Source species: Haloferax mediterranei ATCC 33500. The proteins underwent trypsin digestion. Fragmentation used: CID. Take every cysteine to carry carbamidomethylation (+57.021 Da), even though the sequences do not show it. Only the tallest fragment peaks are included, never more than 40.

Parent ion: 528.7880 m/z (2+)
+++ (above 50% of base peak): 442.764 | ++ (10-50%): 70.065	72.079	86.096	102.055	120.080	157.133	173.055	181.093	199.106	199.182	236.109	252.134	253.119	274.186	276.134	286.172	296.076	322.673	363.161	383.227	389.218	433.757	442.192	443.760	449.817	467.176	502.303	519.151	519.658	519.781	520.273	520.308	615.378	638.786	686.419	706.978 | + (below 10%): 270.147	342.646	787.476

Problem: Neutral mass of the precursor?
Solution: Applying (m/z − 1.00728) × 2 yields 1055.561 Da.

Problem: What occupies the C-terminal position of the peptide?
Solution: Arginine, i.e. R.

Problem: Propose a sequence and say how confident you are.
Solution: GDPTAILDVR
Probability correct: 0.99

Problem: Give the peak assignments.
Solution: 442.764 [y8²⁺]; 70.065 [imm P]; 274.186 [y2]; 442.192 [b5]; 615.378 [y5]; 519.781 [precursor-H2O²⁺]; 86.096 [imm L/I]; 686.419 [y6]; 520.273 [precursor-NH3²⁺]; 389.218 [y3]; 252.134 [int. PTA-H2O]; 199.106 [int. PT]; 433.757 [y8-H2O²⁺]; 72.079 [imm V]; 502.303 [y4]; 383.227 [int. PTAI]; 173.055 [b2]; 270.147 [int. PTA]; 787.476 [y7]

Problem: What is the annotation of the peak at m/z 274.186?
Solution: Assignment for m/z 274.186: y2, i.e. the last 2 residues (VR), charge 1+.

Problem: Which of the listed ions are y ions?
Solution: y2, y3, y4, y5, y6, y7 and y8.